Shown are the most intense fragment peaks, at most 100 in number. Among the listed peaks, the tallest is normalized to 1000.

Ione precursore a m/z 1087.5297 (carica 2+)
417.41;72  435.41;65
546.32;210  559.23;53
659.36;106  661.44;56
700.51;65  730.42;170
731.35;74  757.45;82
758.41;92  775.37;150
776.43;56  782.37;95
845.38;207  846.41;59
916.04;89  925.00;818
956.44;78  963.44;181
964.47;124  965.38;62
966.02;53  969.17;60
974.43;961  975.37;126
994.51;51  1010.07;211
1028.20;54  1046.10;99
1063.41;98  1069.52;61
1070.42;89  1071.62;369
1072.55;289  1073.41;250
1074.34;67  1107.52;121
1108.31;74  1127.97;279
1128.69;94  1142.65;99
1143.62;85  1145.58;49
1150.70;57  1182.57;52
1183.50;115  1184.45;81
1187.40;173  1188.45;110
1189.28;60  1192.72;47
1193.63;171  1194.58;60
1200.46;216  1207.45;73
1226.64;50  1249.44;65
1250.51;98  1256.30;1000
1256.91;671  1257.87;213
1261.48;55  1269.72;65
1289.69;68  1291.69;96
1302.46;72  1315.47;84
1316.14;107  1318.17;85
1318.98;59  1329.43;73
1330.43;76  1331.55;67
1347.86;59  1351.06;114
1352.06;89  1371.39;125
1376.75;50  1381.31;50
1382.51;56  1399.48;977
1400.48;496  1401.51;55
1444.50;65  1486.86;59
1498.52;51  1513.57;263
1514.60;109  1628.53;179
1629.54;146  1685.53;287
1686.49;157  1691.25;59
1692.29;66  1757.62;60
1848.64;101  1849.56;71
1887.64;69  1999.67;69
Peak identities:
659.36,y5
730.42,y6 +A
845.38,y7 +D
974.43,y8 +E
1187.40,y10 +NV
1302.46,y11 +D
1399.48,y12 +P
700.51,y12++
1513.57,y13 +N
1685.53,y15 +GD
1848.64,y16 +Y
925.00,y16++
775.37,b7
1200.46,b11
1329.43,b12 +E
1444.50,b13 +D
1757.62,b16 +AIE
1999.67,b18 +EL
956.44,y8-H2O
1382.51,y12-NH3
758.41,b7-NH3
1182.57,b11-H2O
1183.50,b11-NH3
1498.52,b14-NH3
546.32,b5 or y4
757.45,y13++ or b7-H2O
1628.53,y14 or b15
731.35,y6 isotope
776.43,b7 isotope
846.41,y7 isotope
975.37,y8 isotope
1184.45,b11-NH3 isotope
1188.45,y10 isotope
1330.43,b12 isotope
1400.48,y12 isotope
1514.60,y13 isotope
1686.49,y15 isotope
1849.56,y16 isotope
Candidate peptides:
* LIVYGDNPDNVEDAIEELR, 99%
Monoisotopic mass: 2173.0539 Da
Error: -4.2 ppm
Explained intensity: 49%
Cleavages seen: 12 of 18
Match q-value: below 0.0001
From protein: K Homology domain-containing protein (BEMITA_LOCUS978, A0A9P0EW62)
Position in protein: 1132-1150
Precursor neutral mass: 2173.045 Da

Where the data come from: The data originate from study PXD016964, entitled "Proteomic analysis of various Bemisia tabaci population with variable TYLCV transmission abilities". Derived from Bemisia tabaci. Recorded for this sample: material: whole adult insects; medium: cotton seedlings. Digest: trypsin. Instrument: LTQ Orbitrap Velos. MS2 resolution: low (0.5 m/z tolerance).